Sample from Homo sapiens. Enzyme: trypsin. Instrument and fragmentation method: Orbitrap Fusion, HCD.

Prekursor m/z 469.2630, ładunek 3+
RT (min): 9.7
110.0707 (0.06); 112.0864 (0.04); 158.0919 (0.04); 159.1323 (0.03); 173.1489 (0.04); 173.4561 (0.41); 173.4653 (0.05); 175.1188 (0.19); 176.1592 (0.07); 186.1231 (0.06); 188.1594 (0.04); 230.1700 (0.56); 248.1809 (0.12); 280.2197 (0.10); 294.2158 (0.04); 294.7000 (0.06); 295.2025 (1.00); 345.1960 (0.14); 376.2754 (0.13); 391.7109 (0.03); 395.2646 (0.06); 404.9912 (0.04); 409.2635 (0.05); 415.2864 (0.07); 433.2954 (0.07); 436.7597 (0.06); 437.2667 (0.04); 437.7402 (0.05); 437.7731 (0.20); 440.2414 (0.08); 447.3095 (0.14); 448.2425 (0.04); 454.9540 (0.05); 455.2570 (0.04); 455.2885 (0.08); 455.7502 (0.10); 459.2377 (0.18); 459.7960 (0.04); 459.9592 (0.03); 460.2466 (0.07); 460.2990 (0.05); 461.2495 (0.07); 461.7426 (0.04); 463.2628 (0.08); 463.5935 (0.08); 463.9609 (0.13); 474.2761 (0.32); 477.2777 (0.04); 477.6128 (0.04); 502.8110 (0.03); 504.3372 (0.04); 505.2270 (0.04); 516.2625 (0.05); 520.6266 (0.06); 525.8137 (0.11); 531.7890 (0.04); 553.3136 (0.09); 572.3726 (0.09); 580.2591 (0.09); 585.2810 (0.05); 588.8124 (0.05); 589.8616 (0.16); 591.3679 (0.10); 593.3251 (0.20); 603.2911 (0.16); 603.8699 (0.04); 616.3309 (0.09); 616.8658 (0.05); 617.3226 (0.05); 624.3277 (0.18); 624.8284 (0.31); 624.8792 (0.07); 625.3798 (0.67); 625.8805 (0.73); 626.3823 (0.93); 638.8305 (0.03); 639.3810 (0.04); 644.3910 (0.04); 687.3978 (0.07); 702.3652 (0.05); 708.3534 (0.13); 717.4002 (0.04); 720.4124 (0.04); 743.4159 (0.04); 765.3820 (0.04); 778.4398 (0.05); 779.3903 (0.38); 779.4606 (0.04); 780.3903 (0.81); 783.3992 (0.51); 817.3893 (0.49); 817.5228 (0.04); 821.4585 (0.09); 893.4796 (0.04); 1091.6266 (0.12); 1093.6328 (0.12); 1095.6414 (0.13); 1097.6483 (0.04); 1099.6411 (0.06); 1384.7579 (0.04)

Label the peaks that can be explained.
immonium R-NH3 at 112.09, y1-NH3 at 158.09, y1 at 175.12, intact tag at 230.17, y3 2+ at 295.20, y6-H2O 2+ at 436.76, b2 at 459.24, prec-H2O 3+ at 463.26, prec-NH3 3+ at 463.59, y7 2+ at 474.28, b3 at 516.26, y8 2+ at 531.79, y3-NH3 at 572.37, b4-H2O at 585.28, b4 at 603.29, b8 2+ at 616.33, y4-NH3 at 687.40, b5 at 702.37, b6 at 817.39

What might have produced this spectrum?
* [TMT6plex]-NDGSVN[Deamidated]GK[TMT6plex]R: 98%

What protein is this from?
Tubulin-folding cofactor B (TBCB, Q99426), residues 204 to 212.

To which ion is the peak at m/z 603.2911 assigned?
m/z 603.2911 = b4; the first 4 residues (NDGS), charge 1+.

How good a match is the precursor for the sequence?
Theory gives m/z 469.2648; the error is then -3.9 ppm.